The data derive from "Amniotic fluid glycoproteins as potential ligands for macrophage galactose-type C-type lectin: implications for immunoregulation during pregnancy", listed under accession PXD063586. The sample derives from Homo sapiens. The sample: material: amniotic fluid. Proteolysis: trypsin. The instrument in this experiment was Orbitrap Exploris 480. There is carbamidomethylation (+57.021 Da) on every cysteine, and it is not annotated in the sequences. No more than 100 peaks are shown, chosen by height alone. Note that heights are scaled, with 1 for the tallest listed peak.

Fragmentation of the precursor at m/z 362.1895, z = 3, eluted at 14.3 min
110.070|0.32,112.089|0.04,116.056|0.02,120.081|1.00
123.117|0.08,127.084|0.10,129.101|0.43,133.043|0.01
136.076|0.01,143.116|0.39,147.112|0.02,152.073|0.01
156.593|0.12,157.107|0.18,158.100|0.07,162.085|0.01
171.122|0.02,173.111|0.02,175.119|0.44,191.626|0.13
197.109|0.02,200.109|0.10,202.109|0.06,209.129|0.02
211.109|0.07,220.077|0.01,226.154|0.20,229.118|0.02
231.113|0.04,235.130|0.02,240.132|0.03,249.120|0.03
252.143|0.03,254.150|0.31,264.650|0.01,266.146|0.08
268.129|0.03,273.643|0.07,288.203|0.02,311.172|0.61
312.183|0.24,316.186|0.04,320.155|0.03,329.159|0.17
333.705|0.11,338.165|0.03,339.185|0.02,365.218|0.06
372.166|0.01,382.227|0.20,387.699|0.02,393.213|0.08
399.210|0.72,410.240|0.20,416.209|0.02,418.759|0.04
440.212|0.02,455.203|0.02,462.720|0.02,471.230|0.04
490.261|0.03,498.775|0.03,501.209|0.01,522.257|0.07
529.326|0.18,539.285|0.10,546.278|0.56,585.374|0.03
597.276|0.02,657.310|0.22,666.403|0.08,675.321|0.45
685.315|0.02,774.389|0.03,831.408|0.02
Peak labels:
110.07	imm H
120.08	imm F
156.59	y2++
157.11	y1-H2O
175.12	y1
200.11	y3++
211.11	int. VE-H2O
226.15	a2
229.12	int. VE
254.15	b2
273.64	y4++
311.17	b3
329.16	y5-H2O++
338.17	y5++
372.17	int. FSH
387.70	y6++
393.21	b4-NH3
399.21	y3
410.24	b4
416.21	y7++
471.23	y8-H2O++
501.21	int. EFSH
522.26	b5-NH3
539.29	b5
546.28	y4
657.31	y5-H2O
675.32	y5
774.39	y6
831.41	y7
Sequences that fit:
  (+26)-VQGVEFSHR, probability 90%
Modified residues: an acetaldehyde adduct on the N-terminus; Bond coverage: 7 of 8; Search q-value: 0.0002; Source protein: Apolipoprotein B-100 (APOB, P04114); Protein positions: 1859-1867; Neutral mass: 1083.547 Da